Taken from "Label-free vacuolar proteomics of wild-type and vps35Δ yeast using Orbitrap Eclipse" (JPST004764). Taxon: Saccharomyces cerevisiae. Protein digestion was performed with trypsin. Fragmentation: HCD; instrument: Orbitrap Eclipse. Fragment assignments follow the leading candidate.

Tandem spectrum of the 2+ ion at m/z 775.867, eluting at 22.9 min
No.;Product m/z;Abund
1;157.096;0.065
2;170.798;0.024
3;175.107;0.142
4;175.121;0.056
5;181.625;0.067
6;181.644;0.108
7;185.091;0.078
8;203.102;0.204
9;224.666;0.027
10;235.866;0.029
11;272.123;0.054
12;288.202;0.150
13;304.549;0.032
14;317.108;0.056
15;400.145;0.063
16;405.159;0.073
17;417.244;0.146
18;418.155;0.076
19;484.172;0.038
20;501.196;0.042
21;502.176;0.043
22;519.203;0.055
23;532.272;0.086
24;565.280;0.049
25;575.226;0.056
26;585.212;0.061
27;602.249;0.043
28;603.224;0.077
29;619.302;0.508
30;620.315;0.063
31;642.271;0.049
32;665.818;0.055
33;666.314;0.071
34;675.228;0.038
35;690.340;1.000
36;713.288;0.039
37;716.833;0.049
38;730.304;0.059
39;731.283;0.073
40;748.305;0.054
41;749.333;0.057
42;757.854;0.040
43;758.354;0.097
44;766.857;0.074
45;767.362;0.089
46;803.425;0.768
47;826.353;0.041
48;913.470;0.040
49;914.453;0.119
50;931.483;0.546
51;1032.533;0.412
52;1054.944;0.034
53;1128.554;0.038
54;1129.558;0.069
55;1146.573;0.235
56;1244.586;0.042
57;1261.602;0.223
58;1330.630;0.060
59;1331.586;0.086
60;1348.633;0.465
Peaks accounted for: 175.121 [y1]; 288.202 [y2]; 417.244 [y3]; 532.272 [y4]; 619.302 [y5]; 690.340 [y6]; 803.425 [y7]; 931.483 [y8]; 1032.533 [y9]; 1146.573 [y10]; 1261.602 [y11]; 1348.633 [y12]; 203.102 [b2]; 405.159 [b4]; 519.203 [b5]; 748.305 [b7]; 913.470 [y8-H2O]; 914.453 [y8-NH3]; 1128.554 [y10-H2O]; 565.280 [y10-NH3++]; 1330.630 [y12-H2O]; 665.818 [y12-H2O++]; 716.833 [y13-NH3++]; 185.091 [b2-H2O]; 272.123 [b3-H2O]; 501.196 [b5-H2O]; 502.176 [b5-NH3]; 603.224 [b6-NH3]; 730.304 [b7-H2O]; 731.283 [b7-NH3]; 175.107 [a2]; 766.857 [prec-H2O++]; 767.362 [prec-NH3++]; 317.108 [int(SDN)]; 418.155 [int(TSDN)]; 666.314 [y12-H2O++ 13C]
Best match: TTSDNTQLASDELR
Certainty: near certain
Modifications: none
Molecular formula: C61H103N19O28
Theoretical neutral mass: 1549.7220 Da
Intensity explained: 83%
Cleavages seen: 12 of 13
Species: Saccharomyces cerevisiae
Observed mass: 1549.719 Da
Specificity: one end was not made by the enzyme